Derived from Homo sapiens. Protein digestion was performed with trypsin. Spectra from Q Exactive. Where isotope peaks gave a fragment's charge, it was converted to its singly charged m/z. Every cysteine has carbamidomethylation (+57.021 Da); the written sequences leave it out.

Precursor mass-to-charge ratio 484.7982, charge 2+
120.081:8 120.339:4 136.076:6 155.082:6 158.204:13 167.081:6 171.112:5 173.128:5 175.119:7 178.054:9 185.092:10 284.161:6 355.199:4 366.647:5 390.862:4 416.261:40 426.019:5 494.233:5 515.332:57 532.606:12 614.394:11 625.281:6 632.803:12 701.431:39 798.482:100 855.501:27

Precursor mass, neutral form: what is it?
Evaluating 2 × (m/z − 1.00728) gives 967.582 Da.

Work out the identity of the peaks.
y1 +R at 175.119; y4 +GLA at 416.261; y5 +V at 515.332; y6 +V at 614.394; y7 +S at 701.431; y8 +P at 798.482; y9 +G at 855.501; b2 +LG at 171.112; b4 +PS at 355.199; int. GP at 155.082; int. PS-H2O at 167.081; int. PS at 185.092; int. PSV at 284.161

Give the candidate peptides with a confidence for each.
LGPSVVGLAR
Est. probability: 0.99

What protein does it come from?
Protein RRP5 homolog (PDCD11, Q14690), residues 1343 to 1352.